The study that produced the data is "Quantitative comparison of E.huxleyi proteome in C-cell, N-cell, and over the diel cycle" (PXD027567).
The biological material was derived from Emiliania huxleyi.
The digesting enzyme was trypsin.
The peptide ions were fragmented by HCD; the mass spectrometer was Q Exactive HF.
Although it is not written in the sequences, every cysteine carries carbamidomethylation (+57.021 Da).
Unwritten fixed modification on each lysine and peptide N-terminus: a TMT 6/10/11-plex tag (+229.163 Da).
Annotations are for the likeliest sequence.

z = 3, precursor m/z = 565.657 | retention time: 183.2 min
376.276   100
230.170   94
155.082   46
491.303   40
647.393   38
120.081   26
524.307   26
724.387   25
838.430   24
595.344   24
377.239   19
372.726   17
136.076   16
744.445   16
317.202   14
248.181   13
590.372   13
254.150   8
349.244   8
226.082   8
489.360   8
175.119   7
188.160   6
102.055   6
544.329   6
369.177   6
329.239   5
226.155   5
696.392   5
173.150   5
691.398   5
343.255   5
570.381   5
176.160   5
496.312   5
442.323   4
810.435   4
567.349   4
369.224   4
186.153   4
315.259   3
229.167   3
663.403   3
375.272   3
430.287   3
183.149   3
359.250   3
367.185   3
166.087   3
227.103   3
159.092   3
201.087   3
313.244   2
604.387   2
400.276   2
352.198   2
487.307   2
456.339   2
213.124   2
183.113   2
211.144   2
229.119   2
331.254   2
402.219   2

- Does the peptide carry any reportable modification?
  Negative.

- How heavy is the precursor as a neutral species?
  That works out to 1693.949 Da: (m/z − 1.00728) × 3.

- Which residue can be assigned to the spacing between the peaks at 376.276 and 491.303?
  Peak-to-peak difference 115.027; matches aspartate (D), residue mass 115.027.

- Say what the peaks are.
  y1 +K = 376.28, y2 +D = 491.30, y3 +V = 590.37, y4 +G = 647.39, y5 +P = 744.45, y5 2+ = 372.73, b1 +F = 377.24, b2 +F = 524.31, b3 +A = 595.34, b4 +E = 724.39, b5 +N = 838.43, y1-NH3 = 359.25, a1 = 349.24, a2 = 496.31, a3 = 567.35, a4 = 696.39, a5 = 810.44, int(PG) = 155.08, int(LP-CO) = 183.15, int(AE) = 201.09, int(LP) = 211.14, int(PGV) = 254.15, int(PGVD) = 369.18, Imm-E = 102.06, Imm-F = 120.08, intact tag = 230.17

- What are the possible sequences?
  #1 FFAENLPGVDK - 99%

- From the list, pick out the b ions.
  b1, b2, b3, b4 and b5.